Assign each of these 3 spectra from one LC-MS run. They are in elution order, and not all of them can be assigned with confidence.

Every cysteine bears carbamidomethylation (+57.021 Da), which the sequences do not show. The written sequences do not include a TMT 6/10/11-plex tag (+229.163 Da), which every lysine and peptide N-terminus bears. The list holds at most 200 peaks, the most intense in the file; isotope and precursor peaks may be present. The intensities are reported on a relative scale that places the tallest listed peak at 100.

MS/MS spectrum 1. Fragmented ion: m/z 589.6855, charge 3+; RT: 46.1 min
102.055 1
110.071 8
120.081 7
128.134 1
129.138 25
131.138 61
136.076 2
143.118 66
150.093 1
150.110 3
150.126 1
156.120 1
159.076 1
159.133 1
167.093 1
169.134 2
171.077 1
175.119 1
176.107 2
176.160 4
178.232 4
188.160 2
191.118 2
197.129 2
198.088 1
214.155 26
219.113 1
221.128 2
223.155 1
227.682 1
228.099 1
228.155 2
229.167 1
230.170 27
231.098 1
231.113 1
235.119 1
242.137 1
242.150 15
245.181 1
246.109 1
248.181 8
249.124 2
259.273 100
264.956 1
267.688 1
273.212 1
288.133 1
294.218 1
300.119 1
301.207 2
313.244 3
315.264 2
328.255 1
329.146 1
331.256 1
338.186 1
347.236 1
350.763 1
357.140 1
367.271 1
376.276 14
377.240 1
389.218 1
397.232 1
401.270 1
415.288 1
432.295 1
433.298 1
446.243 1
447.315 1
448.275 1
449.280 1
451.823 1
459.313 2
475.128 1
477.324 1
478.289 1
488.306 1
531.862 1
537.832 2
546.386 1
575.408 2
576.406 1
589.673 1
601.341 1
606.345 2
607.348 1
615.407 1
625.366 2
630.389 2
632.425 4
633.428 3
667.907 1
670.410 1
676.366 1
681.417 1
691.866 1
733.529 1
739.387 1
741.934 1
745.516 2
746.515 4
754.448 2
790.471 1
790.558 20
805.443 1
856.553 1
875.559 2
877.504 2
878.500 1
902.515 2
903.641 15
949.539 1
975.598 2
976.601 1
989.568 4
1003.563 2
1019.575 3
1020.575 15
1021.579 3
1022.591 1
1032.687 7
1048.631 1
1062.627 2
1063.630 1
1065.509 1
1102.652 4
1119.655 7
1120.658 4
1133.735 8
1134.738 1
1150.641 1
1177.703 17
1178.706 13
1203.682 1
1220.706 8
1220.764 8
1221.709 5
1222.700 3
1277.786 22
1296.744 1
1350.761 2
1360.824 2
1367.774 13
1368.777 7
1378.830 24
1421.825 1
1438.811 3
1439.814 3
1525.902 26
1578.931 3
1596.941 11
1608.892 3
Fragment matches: none made
Peptide candidates: unidentified
Observed mass: 1766.035 Da

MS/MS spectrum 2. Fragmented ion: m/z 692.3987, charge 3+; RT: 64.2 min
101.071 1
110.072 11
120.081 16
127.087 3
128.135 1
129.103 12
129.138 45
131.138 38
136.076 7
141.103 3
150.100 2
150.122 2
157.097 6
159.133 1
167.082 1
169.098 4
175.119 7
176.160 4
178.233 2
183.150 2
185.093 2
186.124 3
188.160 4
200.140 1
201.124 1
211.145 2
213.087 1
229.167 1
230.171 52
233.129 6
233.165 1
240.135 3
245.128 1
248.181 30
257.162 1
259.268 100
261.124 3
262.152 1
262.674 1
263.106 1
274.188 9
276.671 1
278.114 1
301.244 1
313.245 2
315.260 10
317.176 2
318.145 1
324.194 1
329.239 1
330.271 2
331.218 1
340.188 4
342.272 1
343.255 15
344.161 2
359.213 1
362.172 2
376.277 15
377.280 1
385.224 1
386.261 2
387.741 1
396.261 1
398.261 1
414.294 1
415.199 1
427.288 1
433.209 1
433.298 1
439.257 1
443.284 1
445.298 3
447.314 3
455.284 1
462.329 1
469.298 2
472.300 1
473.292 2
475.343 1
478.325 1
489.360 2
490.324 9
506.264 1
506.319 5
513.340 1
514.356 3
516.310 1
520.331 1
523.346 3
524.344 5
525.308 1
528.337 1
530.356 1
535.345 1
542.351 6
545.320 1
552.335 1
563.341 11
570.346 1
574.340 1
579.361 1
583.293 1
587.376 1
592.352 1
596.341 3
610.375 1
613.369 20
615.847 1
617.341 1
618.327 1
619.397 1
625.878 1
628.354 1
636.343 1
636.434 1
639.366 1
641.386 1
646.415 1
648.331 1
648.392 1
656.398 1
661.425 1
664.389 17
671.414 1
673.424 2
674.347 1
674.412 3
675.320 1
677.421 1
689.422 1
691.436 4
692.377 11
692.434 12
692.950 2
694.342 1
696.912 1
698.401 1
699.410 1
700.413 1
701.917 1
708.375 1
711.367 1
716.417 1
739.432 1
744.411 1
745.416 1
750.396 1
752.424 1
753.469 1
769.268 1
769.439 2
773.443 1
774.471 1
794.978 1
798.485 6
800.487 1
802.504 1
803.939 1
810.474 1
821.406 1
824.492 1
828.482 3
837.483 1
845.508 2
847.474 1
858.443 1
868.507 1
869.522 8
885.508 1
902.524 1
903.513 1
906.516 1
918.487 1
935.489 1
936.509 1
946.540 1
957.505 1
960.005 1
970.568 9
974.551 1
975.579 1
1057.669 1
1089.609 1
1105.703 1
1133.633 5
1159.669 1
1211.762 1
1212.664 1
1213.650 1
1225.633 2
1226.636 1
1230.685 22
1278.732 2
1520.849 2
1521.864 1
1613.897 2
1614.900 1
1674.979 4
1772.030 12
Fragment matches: none made
Peptide candidates: unassigned
Observed mass: 2074.174 Da

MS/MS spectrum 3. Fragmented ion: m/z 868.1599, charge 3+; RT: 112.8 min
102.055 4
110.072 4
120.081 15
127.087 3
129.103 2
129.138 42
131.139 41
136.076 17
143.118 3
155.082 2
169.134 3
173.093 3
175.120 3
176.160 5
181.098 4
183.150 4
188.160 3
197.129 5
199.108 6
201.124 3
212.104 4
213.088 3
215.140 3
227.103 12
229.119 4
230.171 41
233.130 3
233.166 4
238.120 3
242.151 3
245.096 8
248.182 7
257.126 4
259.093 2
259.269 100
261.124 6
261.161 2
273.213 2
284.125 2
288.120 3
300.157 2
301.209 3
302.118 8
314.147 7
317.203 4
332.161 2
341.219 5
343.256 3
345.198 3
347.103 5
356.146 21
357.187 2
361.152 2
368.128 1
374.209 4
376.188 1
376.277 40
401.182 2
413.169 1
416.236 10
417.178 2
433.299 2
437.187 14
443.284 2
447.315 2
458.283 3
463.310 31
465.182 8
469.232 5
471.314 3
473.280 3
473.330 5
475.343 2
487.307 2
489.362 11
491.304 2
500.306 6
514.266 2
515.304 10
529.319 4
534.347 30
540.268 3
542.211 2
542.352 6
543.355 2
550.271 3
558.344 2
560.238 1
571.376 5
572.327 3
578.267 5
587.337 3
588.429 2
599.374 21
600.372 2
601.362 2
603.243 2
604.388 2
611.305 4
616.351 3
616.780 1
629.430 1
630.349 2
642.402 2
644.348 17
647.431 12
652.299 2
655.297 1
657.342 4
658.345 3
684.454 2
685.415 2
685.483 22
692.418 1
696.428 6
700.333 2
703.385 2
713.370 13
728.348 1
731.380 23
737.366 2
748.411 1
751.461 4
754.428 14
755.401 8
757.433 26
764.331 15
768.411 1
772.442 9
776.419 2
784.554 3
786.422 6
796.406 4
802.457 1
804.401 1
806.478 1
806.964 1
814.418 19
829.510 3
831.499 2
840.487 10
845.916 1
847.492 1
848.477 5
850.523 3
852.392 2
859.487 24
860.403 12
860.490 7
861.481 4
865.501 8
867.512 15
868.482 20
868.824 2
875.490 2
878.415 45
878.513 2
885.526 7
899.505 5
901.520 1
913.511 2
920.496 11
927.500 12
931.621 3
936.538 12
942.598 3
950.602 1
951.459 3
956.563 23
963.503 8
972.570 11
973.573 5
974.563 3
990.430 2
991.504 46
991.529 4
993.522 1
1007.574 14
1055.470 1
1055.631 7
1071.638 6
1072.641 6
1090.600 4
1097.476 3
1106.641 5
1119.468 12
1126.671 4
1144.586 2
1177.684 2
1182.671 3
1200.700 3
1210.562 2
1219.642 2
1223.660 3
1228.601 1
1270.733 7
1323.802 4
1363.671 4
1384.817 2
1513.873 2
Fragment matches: reporter ion 129.14, reporter ion 131.14, cleaved tag 230.17, b5+ 757.43, Y immonium 136.08, b6+ 920.50, y9+ 1270.73, y7+ 13C 1072.64, y7+ 1071.64, b3+ 529.32, b7+ 991.53, b8+ 1090.60, E immonium 102.06, y6+ 942.60, b1+ 301.21, y8-NH3+ 1182.67, y1+ 175.12, y5+ 829.51, b4+ 642.40, a1+ 273.21, b9+ 1219.64, y3+ 629.43, y10++ 692.42
Peptide candidates: {"AEVLDYAVELAQELAEKPR": "low"}
Observed mass: 2601.458 Da

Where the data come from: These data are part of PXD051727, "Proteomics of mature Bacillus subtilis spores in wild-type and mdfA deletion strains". The material is from Bacillus subtilis PY79. The study asks how metabolic differentiation during sporulation, which depends on the mdfA (yjbA) gene, affects the proteome of mature Bacillus subtilis spores. Wild-type and mdfA deletion spores were labelled with two TMT10plex tags (129C and 130N), combined, and split into eight high-pH reversed-phase fractions. Experimental condition: strain: PY79; material: mature spores; extract: high pH reversed-phase peptide fraction; fraction: 5. The proteins were cleaved with trypsin. The experiment used Orbitrap Fusion as its mass spectrometer.